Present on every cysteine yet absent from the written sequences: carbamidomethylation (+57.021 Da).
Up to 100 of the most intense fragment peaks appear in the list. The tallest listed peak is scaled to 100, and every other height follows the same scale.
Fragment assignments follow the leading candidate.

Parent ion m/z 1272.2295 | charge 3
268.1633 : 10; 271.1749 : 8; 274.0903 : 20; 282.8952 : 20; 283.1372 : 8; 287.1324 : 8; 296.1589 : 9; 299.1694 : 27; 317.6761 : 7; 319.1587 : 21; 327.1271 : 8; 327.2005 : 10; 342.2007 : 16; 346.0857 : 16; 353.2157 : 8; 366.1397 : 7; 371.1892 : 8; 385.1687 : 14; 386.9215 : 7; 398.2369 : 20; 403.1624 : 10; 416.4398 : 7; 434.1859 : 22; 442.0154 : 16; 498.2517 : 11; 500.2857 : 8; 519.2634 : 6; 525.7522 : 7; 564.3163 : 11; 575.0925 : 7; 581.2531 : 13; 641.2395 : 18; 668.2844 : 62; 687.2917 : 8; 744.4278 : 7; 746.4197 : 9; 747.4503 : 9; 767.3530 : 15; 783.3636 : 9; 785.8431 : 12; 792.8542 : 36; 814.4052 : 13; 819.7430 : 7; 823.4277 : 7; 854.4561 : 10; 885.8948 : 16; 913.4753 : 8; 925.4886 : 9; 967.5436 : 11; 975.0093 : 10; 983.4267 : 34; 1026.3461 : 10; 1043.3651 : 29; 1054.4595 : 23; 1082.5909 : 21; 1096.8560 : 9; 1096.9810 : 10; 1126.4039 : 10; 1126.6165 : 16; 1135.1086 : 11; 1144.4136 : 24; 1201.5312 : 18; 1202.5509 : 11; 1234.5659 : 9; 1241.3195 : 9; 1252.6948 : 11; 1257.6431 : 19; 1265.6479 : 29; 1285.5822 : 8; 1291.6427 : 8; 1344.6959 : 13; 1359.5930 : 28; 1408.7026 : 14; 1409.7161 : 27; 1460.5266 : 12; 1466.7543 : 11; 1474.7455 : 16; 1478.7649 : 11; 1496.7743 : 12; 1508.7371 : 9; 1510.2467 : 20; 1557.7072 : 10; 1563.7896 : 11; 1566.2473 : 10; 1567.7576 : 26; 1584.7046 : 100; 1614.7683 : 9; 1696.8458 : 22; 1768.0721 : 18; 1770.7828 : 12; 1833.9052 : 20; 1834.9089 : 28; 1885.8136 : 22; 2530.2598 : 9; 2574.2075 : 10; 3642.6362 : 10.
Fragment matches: 319.1587 (y3 +GDK), 434.1859 (y4 +D), 581.2531 (y5 +F), 668.2844 (y6 +S), 767.3530 (y7 +V), 983.4267 (y9 +SE), 1054.4595 (y10 +A), 1201.5312 (y11 +F), 1359.5930 (y13 +GT), 1584.7046 (y15 +PQ), 792.8542 (y15++), 1770.7828 (y16 +W), 885.8948 (y16++), 1885.8136 (y17 +D), 296.1589 (b3 +[Gln->pyro-Glu]-QAI), 641.2395 (b6 +DDD), 1043.3651 (b9 +CNQ), 1144.4136 (b10 +T), 1460.5266 (b13 +GQM), 1234.5659 (y23-H2O++), 1026.3461 (b9-NH3), 1126.4039 (b10-H2O), 268.1633 (a3), 283.1372 (int(PQG)), 287.1324 (int(QTG)), 342.2007 (int(LLD)), 346.0857 (int(DDD))
Suggested sequence: [Gln->pyro-Glu]-QAIDDDCNQTGQMTAALLDWPQGTFASEVSFDGDK
ID confidence: 90%
Alternative assignments: -
Mods: cyclisation to pyroglutamate on the N-terminus; Chemical formula: C162H240N42O61S2; Mass error: +6.7 ppm; Intensity explained: 42%; Bond coverage: 17 of 34; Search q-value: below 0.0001; Protein: Electron transfer flavoprotein subunit beta (ETFB, A0A671Y1S7); Neutral mass: 3813.667 Da

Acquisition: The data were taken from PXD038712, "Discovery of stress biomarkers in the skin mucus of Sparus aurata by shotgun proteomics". Source species: Sparus aurata. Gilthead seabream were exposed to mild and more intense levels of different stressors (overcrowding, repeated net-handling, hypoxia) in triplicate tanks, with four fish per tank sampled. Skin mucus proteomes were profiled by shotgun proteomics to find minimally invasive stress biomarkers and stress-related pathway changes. Conditions of this sample: material: skin mucus; treatment: hypoxia. Digestion enzyme: trypsin. Acquisition was done on Q Exactive.